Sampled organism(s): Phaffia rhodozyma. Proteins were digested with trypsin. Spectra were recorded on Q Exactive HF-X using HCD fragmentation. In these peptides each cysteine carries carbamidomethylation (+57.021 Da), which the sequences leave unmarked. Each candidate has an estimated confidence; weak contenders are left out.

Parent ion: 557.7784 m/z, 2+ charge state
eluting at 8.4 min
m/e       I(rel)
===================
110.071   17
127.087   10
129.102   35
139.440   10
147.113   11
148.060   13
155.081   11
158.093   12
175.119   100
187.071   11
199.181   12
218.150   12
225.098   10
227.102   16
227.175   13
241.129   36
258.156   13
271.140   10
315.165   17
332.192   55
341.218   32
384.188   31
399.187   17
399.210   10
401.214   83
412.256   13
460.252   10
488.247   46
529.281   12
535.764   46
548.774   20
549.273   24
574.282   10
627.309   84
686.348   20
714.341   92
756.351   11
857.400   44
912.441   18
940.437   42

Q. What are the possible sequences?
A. {"TRTEPEPER": "99%"}

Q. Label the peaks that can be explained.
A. 175.119 is y1 | 401.214 is y3 | 627.309 is y5 | 756.351 is y6 | 857.400 is y7 | 258.156 is b2 | 488.247 is b4 | 714.341 is b6 | 940.437 is b8 | 158.093 is y1-17 | 384.188 is y3-17 | 241.129 is b2-17 | 460.252 is a4 | 686.348 is a6 | 912.441 is a8 | 548.774 is precursor-18^2+ | 227.102 is int(EP) | 549.273 is precursor-18^2+ iso1

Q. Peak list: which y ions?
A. y1, y3, y5, y6 and y7.

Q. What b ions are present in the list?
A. b2, b4, b6 and b8.

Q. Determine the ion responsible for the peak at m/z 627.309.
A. m/z 627.309 is assigned as y5, that is, the last 5 residues (PEPER), charge 1+.

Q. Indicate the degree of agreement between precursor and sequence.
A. The theoretical value, m/z 557.7780, yields a relative error of +0.7 ppm.